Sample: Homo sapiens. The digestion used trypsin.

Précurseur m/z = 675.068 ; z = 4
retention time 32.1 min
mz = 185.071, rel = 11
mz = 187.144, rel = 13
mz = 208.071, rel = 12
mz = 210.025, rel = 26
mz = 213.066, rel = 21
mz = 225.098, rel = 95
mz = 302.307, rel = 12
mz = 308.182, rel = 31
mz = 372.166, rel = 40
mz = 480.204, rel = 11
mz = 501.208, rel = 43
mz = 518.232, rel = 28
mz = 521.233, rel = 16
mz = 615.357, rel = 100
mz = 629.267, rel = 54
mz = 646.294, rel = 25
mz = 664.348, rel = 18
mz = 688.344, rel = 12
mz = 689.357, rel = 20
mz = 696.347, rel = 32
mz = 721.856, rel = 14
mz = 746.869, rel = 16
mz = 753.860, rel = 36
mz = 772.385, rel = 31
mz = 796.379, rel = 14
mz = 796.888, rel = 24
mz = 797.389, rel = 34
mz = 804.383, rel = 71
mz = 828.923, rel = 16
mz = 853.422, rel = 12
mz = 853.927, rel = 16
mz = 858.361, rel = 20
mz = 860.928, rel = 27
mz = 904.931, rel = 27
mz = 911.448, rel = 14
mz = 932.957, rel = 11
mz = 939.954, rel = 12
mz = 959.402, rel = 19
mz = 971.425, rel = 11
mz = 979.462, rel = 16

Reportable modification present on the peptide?
Reportable modification: yes; oxidation to kynurenine on W6, carbamidomethylation on C12 and oxidation on M15.

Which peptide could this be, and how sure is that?
SHFEQW(+3.99)GTLTDC(+57.02)VVM(+15.99)RDPNTKR (prob. 90%)

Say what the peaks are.
y5 = 615.357, y5^2 = 308.182, y11^2 = 696.347, y12^2 = 753.860, y13^2 = 804.383, y14^2 = 860.928, y15^2 = 911.448, y16^2 = 939.954, b2 = 225.098, b3 = 372.166, b4 = 501.208, b5 = 629.267, y11-CH4SO^2 = 664.348, y12-CH4SO^2 = 721.856, y13-CH4SO^2 = 772.385, y14-CH4SO^2 = 828.923, b8-H2O = 959.402, b8-H2O^2 = 480.204

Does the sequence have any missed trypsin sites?
2 missed: after R16 and K21.